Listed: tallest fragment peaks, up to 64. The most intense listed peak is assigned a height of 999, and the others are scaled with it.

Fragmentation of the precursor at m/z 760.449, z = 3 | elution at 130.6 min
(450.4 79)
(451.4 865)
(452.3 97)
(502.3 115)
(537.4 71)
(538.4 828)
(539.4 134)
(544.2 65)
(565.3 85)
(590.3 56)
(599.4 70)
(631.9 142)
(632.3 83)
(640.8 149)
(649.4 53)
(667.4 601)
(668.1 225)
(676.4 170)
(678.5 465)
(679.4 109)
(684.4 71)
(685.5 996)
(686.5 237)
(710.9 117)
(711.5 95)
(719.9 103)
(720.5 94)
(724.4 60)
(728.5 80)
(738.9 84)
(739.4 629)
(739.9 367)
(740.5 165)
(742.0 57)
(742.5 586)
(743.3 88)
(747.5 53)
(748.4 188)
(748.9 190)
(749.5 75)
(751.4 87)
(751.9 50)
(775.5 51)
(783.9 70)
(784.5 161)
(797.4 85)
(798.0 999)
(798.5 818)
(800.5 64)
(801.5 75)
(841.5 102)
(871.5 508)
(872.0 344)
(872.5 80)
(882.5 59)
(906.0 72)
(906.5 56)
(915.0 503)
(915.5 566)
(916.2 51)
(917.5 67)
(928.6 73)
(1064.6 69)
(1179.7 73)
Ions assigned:
- 451.4: y1
- 538.4: y2
- 685.5: y3
- 784.5: y4
- 841.5: y5
- 928.6: y6
- 801.5: y13++
- 565.3: b2
- 678.5: b3
- 775.5: b4
- 1179.7: b8
- 590.3: b8++
- 640.8: b9++
- 676.4: b10++
- 719.9: b11++
- 748.9: b12++
- 798.0: b13++
- 871.5: b14++
- 915.0: b15++
- 631.9: b9-H2O++
- 710.9: b11-H2O++
- 739.4: b12-H2O++
- 906.0: b15-H2O++
- 537.4: a2
- 747.5: a4
- 667.4: b10-H2O++ or y3-H2O
- 452.3: y1 isotope
- 539.4: y2 isotope
- 679.4: b3 isotope
- 686.5: y3 isotope
Peptide matches:
1) (tmtpro)-LM(ox)LPPPPLTASGVFSK(tmtpro) (firm, 99%)
Mods: a TMTpro tag on the N-terminus, oxidation on M2 and a TMTpro tag on K16
Elemental formula: C94[13C]14H177N19[15N]4O27S
Theoretical neutral mass: 2278.3256 Da
Bond coverage: 11 of 15
Protein match: DNA ligase 1 (LIG1, P18858)
Residues: 392-407
Order not fixed by the main ion series: L1-M2, P5-L8

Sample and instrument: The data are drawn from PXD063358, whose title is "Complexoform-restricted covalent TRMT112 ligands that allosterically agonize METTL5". Sample origin: Homo sapiens. Conditions of this sample: strain: Ramos; material: cells; extract: streptavidin enrichment of probe-labelled proteins (protein-directed ABPP); method: TMT multiplex, MS3, Orbitrap; multiplexed conditions: DMSO or competitors FWG-1A, FWG-1B, FWG-2A, FWG-2B (50 µM, 3 h) followed by alkyne probes FWG-3A, FWG-3B, FWG-4A, FWG-4B (10 µM, 1 h); fraction: 01. The sample was digested using trypsin. Dissociation method: CID. The fragment scans are low resolution (about ±0.5 m/z).